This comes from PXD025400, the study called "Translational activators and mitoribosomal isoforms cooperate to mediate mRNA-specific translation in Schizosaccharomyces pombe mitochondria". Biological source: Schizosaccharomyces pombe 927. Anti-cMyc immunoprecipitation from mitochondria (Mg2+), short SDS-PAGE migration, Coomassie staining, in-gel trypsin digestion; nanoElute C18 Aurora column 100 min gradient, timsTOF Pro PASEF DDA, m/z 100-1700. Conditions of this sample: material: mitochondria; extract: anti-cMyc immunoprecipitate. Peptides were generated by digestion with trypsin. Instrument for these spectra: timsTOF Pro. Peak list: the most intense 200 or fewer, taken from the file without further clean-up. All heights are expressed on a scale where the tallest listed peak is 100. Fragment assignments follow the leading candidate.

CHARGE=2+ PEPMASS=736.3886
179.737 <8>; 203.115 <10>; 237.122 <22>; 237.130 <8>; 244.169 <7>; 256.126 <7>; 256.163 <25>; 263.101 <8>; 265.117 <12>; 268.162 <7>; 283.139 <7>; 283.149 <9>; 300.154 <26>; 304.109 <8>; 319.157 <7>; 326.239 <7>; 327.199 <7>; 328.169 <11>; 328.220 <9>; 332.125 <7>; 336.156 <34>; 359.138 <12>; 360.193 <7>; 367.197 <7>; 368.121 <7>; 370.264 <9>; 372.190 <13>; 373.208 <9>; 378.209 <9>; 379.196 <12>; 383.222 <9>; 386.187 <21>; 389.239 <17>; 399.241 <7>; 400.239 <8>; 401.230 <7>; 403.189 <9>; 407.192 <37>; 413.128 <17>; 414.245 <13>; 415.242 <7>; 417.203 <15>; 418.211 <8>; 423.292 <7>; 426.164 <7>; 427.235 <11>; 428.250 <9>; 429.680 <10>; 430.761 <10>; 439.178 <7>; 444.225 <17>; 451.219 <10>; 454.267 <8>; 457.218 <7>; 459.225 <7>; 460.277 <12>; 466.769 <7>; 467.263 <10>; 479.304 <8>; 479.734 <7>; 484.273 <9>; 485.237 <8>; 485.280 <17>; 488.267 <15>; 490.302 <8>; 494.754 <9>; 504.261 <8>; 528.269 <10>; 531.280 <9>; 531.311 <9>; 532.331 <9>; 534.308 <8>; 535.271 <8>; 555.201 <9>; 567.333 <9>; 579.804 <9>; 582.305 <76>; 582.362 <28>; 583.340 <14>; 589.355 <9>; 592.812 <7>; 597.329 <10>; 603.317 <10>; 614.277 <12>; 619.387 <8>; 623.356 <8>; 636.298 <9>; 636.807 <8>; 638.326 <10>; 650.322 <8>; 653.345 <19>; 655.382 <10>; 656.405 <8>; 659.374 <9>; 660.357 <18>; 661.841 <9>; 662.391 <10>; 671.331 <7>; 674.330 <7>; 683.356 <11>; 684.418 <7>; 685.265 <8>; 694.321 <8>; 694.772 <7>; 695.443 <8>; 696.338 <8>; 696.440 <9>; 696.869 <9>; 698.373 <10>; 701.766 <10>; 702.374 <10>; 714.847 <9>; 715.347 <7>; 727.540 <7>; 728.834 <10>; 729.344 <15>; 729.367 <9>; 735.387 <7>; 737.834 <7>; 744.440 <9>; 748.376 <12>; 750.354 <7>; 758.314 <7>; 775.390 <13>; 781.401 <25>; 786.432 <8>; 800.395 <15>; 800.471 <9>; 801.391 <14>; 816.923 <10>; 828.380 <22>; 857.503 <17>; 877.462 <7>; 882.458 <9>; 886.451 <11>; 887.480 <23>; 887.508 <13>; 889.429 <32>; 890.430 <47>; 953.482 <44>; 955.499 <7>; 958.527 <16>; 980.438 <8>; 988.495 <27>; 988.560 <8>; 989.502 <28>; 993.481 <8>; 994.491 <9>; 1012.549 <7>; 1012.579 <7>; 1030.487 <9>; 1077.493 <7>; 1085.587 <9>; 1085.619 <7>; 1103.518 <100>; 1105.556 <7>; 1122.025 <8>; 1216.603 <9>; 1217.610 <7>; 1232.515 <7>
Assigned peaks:
389.24 → y3
460.28 → y4
531.31 → y5
660.36 → y6
775.39 → y7
889.43 → y8
988.50 → y9
494.75 → y9++
1103.52 → y10
1216.60 → y11
256.16 → b3
484.27 → b5
583.34 → b6
379.20 → y7-H2O++
994.49 → b10-H2O
300.15 → internal ALD
989.50 → y9 isotope
1217.61 → y11 isotope
ID: AIALDVNDEAALEK
Certainty: very high, 99%
Calculated mass: 1470.7566 Da
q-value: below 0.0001
Protein: Saccharopine dehydrogenase [NADP(+), L-glutamate-forming] (lys9, O59711)
Position in protein: 50-63
Organism: Schizosaccharomyces pombe
Neutral mass: 1470.763 Da
Stretches of unproven order: A1-A3, L12-K14